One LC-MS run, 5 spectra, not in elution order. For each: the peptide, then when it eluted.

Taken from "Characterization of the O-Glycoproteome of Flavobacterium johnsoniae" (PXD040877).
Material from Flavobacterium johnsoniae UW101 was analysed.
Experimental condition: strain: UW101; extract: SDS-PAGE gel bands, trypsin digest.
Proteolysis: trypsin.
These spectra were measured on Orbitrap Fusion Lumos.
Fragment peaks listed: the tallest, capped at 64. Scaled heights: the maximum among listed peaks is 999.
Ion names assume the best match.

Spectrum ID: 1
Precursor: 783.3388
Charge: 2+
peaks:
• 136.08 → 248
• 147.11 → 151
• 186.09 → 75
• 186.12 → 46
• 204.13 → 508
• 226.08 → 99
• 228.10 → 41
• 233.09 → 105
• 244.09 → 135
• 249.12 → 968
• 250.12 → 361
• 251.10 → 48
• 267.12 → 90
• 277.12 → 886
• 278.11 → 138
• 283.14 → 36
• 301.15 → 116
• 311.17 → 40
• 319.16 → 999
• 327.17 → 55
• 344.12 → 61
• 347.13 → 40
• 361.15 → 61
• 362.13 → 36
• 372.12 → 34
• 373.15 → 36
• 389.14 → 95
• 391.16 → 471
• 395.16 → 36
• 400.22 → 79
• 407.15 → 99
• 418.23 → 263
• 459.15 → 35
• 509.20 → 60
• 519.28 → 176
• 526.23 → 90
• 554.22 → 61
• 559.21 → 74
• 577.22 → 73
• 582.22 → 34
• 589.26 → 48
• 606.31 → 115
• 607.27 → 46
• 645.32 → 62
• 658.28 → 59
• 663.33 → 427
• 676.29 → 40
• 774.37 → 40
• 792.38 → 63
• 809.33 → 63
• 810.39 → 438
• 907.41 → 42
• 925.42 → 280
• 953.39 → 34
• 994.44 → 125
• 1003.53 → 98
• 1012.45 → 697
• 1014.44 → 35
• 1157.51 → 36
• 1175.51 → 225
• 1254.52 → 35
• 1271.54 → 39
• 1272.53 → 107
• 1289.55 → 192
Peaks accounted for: 136.08 -> Y immonium | 147.11 -> y1 | 186.12 -> y2-H2O | 204.13 -> y2 | 226.08 -> EN-H2O internal | 233.09 -> YS-H2O internal | 244.09 -> EN internal | 249.12 -> a2 | 250.12 -> NY-CO internal | 251.10 -> YS internal | 277.12 -> b2 | 278.11 -> NY internal | 301.15 -> y3-H2O | 319.16 -> y3 | 373.15 -> b3-H2O | 389.14 -> ENY-H2O internal | 391.16 -> b3 | 400.22 -> y4-H2O | 407.15 -> ENY internal | 418.23 -> y4 | 519.28 -> y5 | 526.23 -> a4 | 554.22 -> b4 | 606.31 -> y6 | 645.32 -> y7-H2O | 663.33 -> y7 | 792.38 -> y8-H2O | 810.39 -> y8 | 907.41 -> y9-H2O | 925.42 -> y9 | 994.44 -> y10-H2O | 1012.45 -> y10 | 1157.51 -> y11-H2O | 1175.51 -> y11 | 1271.54 -> y12-H2O | 1272.53 -> y12-NH3 | 1289.55 -> y12
Shortlist:
  FENYSDFGSTVN[+0.9840]GK (near certain)
Retention time: 35.0 min

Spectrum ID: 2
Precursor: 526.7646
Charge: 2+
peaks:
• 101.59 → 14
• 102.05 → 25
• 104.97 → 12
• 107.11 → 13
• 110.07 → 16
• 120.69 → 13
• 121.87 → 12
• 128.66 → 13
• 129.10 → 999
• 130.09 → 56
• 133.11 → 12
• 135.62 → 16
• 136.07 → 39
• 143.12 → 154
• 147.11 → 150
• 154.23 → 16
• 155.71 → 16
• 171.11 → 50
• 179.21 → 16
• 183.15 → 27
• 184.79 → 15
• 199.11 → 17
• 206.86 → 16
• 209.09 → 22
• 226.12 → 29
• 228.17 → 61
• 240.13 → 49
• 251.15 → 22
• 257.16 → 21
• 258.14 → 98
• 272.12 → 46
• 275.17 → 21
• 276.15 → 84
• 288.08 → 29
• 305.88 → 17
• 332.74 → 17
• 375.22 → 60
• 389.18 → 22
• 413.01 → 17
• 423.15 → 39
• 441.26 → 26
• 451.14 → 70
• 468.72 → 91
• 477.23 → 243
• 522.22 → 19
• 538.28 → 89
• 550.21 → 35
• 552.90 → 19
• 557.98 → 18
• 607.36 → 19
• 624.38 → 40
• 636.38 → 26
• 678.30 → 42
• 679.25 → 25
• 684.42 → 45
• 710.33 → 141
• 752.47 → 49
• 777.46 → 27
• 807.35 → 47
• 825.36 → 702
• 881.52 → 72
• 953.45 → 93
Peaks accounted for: 102.05 -> E immonium | 129.10 -> y1-H2O | 130.09 -> y1-NH3 | 136.07 -> Y immonium | 147.11 -> y1 | 228.17 -> b2 | 258.14 -> y2-H2O | 276.15 -> y2 | 288.08 -> DGD internal | 375.22 -> y3 | 451.14 -> DGDY internal | 468.72 -> y8-NH3++ | 477.23 -> y8++ | 538.28 -> y4 | 678.30 -> b6 | 710.33 -> y6 | 807.35 -> y7-H2O | 825.36 -> y7 | 953.45 -> y8
Shortlist:
  VKDGDYVEK (near certain)
Retention time: 19.8 min

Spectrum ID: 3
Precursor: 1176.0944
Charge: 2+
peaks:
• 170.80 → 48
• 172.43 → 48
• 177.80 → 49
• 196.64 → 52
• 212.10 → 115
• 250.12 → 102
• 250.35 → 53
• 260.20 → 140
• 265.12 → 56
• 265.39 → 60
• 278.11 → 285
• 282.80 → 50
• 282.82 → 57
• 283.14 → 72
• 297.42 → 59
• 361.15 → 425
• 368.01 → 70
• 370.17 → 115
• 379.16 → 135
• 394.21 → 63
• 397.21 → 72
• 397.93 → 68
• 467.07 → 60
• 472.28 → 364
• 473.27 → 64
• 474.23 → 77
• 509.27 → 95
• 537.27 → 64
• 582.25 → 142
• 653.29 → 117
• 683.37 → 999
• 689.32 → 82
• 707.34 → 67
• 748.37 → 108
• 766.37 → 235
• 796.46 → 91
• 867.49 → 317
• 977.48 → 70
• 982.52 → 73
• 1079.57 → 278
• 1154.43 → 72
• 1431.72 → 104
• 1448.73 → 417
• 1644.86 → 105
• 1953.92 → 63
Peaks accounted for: 212.10 -> PN internal | 250.12 -> a2 | 260.20 -> y2 | 265.12 -> YT internal | 278.11 -> b2 | 283.14 -> PGQ internal | 361.15 -> b3-H2O | 370.17 -> PGQS internal | 379.16 -> b3 | 397.21 -> PN[+0.9840]AI internal | 472.28 -> y4 | 474.23 -> b4-H2O | 537.27 -> PNPDL internal | 582.25 -> PGQSPN[+0.9840] internal | 683.37 -> y6 | 689.32 -> b7-H2O | 707.34 -> b7 | 796.46 -> y7 | 867.49 -> y8 | 982.52 -> y9 | 1079.57 -> y10 | 1431.72 -> y14-NH3 | 1448.73 -> y14 | 1644.86 -> y16
Shortlist:
  NYTIGGTPVPGQSPN[+0.9840]AIPNPDLK (near certain)
Retention time: 41.9 min

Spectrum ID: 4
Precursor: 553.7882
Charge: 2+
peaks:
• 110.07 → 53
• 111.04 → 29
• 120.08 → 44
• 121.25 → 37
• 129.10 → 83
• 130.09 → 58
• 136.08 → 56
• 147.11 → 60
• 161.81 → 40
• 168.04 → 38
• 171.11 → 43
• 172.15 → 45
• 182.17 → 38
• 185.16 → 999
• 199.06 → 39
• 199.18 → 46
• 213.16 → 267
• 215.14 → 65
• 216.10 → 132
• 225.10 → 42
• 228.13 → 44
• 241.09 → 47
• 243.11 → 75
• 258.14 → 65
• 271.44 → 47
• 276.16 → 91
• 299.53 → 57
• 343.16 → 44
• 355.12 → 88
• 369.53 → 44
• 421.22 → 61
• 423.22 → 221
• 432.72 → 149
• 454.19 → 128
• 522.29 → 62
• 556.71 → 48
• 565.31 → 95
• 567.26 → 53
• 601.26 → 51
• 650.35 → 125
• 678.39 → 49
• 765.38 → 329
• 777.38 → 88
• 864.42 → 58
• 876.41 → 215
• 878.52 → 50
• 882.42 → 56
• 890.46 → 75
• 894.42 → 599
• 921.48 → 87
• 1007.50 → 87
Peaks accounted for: 120.08 -> F immonium | 129.10 -> y1-H2O | 130.09 -> y1-NH3 | 147.11 -> y1 | 171.11 -> AV internal | 185.16 -> a2 | 213.16 -> b2 | 228.13 -> GAV internal | 258.14 -> y2-H2O | 276.16 -> y2 | 343.16 -> N[+0.9840]GAV internal | 423.22 -> y3 | 522.29 -> y4 | 650.35 -> y6 | 765.38 -> y7 | 876.41 -> y8-H2O | 894.42 -> y8 | 1007.50 -> y9
Shortlist:
  VIEN[+0.9840]GAVFEK (near certain)
Retention time: 31.7 min

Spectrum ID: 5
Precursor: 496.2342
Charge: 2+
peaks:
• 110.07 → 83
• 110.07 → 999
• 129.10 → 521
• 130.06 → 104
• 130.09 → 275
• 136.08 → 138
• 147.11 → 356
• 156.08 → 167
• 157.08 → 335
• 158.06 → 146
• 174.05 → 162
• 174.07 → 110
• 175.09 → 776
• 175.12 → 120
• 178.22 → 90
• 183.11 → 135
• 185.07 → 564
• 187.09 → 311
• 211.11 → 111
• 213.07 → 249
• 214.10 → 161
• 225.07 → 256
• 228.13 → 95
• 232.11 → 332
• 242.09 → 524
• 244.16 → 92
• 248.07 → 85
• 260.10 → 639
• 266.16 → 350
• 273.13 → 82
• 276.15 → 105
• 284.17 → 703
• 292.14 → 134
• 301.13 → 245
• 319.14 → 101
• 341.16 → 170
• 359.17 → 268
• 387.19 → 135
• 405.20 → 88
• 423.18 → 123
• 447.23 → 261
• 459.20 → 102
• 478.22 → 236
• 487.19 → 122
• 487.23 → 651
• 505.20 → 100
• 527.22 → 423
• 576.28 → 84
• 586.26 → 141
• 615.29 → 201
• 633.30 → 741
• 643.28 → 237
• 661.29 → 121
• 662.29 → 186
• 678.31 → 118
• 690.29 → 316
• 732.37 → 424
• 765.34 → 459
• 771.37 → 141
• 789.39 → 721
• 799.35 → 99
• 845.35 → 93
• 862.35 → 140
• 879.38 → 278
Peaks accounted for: 110.07 -> H immonium | 129.10 -> y1-H2O | 130.09 -> y1-NH3 | 136.08 -> Y immonium | 147.11 -> y1 | 175.09 -> a1 | 232.11 -> a2 | 242.09 -> b2-H2O | 260.10 -> b2 | 266.16 -> y2-H2O | 273.13 -> YH-CO internal | 284.17 -> y2 | 301.13 -> YH internal | 341.16 -> b3-H2O | 359.17 -> b3 | 423.18 -> b7++ | 447.23 -> y3 | 487.19 -> GEYH internal | 487.23 -> precursor-H2O++ | 527.22 -> b5-H2O | 576.28 -> y4 | 615.29 -> y5-H2O | 633.30 -> y5 | 690.29 -> b6-H2O | 732.37 -> y6 | 771.37 -> y7-H2O | 789.39 -> y7 | 845.35 -> b7
Shortlist:
  W[+15.9949]GVGEYHK (very likely)
Retention time: 23.3 min